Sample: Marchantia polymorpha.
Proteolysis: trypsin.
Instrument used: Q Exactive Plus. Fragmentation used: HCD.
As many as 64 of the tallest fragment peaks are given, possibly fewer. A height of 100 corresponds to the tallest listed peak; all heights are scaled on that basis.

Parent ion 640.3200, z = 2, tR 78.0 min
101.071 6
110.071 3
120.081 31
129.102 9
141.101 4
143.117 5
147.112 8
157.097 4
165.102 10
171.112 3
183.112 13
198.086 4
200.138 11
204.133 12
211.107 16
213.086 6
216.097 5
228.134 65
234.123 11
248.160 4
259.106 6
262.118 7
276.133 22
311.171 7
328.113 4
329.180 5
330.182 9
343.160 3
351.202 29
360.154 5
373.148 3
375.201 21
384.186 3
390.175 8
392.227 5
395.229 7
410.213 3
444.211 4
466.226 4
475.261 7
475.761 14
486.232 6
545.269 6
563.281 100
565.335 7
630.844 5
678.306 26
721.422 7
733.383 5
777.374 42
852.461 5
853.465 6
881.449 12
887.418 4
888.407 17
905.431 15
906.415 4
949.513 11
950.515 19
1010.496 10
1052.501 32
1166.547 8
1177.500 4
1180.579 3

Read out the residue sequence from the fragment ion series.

Taking the precursor at m/z 640.3200 with its charge of 2+, we get a neutral mass of 1278.625 Da.

y fragments, read from the C-terminus, starting with one water and one proton (19.018):
y1 147.112: +128.094 = K
y2 204.133: +57.021 = G
y3 351.202: +147.069 = F
y4 466.226: +115.024 = D
y5 563.281: +97.055 = P
y6 678.306: +115.025 = D
y7 777.374: +99.068 = V
y8 905.431: +128.057 = Q
y9 1052.501: +147.070 = F
y10 1166.547: +114.046 = N
The last y ion falls 113.09 short of MH+, which corresponds to L/I

The b ions, taken from the N-terminus, build up from a proton (1.007):
b2 228.134: +227.127 = a gap that may be A + R, or L/I + N, or Q + V (this step gives no order)
b3 375.201: +147.067 = F

The peptide that matches is INFQVDPDFGK, with a calculated mass of 1278.624 Da. The mass differences alone cannot distinguish L from I.

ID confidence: 99%
Peaks accounted for:
* 563.28 = y5
* 228.13 = b2
* 777.37 = y7
* 1052.50 = y9
* 120.08 = immonium F
* 351.20 = y3
* 678.31 = y6
* 276.13 = internal FQ
* 375.20 = b3
* 888.41 = y8-NH3
* 211.11 = b2-NH3
* 905.43 = y8
* 204.13 = y2
* 234.12 = internal NF-CO
* 200.14 = a2
* 129.10 = y1-H2O
* 1166.55 = y10
* 147.11 = y1
* 390.18 = internal NFQ
* 262.12 = internal NF
* 545.27 = y5-H2O
* 486.23 = b4-NH3
* 213.09 = internal DP
* 101.07 = immonium Q
* 360.15 = internal PDF
* 887.42 = y8-H2O
* 444.21 = y8-H2O++
* 328.11 = internal DPD
* 466.23 = y4
* 343.16 = internal QVD